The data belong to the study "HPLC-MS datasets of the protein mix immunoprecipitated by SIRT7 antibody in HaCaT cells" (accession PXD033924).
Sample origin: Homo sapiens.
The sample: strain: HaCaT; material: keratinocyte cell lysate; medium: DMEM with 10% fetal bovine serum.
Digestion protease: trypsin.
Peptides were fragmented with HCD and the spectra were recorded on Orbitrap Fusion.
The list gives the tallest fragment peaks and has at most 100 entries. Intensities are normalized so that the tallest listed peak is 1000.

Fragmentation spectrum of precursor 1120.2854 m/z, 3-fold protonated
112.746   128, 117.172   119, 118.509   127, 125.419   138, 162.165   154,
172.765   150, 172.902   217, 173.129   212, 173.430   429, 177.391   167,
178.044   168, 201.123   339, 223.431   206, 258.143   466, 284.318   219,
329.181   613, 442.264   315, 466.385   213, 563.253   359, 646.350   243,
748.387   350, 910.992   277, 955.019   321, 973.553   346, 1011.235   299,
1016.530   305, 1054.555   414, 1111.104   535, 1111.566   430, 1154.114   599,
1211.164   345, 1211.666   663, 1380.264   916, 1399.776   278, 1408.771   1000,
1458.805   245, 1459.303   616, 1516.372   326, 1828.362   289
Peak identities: 1408.771 -> y28 2+, 1380.264 -> y27 2+, 1211.666 -> y24 2+ isotope, 1459.303 -> y29 2+, 329.181 -> b4, 1111.104 -> y22 2+, 258.143 -> b3, 1054.555 -> y21 2+, 973.553 -> y9, 1211.164 -> y24 2+, 201.123 -> b2, 442.264 -> b5, 1399.776 -> y28-H2O 2+, 910.992 -> y18 2+, 646.350 -> y6, 173.129 -> a2
Match: SLGALTGPQLLSLAQ(+0.98)SPAGSHVLDAILTSPSVTR 70% or none of these 30%
Precursor neutral mass: 3357.834 Da